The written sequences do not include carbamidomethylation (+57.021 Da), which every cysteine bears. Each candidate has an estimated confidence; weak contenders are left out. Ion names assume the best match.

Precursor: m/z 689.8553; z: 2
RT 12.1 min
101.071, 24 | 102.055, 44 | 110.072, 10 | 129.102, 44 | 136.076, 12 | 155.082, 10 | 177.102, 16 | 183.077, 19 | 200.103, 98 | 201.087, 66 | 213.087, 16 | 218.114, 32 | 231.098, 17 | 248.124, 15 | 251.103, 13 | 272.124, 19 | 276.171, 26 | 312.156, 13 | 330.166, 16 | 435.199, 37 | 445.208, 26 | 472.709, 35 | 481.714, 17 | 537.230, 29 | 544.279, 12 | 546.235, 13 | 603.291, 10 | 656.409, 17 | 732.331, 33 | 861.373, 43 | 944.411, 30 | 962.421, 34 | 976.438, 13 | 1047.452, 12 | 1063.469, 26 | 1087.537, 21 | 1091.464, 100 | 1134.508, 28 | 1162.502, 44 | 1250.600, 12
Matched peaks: y6 = 656.409, y10 = 1087.537, y10++ = 544.279, y11 = 1250.600, b8-H2O = 962.421, b8-H2O++ = 481.714, imm. Y = 136.076
Top candidate: KYSNDDTRPVAL, probability 60%

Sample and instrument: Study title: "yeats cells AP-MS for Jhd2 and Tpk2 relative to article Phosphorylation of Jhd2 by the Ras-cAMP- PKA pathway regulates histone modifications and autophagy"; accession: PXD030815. Sample origin: Saccharomyces cerevisiae. Conditions of this sample: material: affinity-purified protein complexes from cell lysate; medium: YPD rich medium; time: grown to OD600 1.0; extract: anti-FLAG or IgG bead affinity purification, on-bead trypsin digest. Digestion: trypsin. Instrument used: Q Exactive HF. Fragmentation used: HCD.